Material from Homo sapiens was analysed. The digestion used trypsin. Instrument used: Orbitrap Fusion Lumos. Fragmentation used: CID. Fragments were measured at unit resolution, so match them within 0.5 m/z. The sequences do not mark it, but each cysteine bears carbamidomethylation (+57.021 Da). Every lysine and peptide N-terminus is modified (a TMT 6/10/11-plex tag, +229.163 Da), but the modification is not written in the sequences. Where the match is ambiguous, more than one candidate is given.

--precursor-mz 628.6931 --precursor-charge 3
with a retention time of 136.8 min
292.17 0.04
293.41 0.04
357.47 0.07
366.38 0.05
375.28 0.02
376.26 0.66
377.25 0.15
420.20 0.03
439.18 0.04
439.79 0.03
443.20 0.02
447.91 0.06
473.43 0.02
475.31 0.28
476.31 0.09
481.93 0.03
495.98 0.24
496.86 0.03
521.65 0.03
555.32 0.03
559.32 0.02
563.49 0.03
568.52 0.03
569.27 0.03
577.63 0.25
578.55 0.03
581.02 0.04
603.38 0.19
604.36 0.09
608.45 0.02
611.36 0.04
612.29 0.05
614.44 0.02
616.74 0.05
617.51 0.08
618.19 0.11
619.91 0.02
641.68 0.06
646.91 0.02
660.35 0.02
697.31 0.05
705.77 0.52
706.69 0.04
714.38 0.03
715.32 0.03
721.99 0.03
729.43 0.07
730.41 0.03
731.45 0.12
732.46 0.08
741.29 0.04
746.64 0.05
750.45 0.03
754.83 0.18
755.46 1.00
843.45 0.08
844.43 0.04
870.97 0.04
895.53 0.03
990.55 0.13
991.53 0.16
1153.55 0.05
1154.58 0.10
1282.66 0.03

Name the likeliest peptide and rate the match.
SELGLNFYQQVK
Confidence: very high

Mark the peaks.
ion	m/z
y1	376.26
y2	475.31
y3	603.38
y4	731.45
b3	559.32
b5	729.43
b6	843.45
b7	990.55
b7 2+	495.98
b8	1153.55
b8 2+	577.63
b10 2+	705.77
b11 2+	754.83
y4-NH3	714.38
y1 isotope	377.25
y2 isotope	476.31
y3 isotope	604.36
b5 isotope	730.41
b6 isotope	844.43

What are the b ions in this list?
b3, b5, b6, b7, b8, b10 and b11.

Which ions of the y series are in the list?
y1, y2, y3 and y4.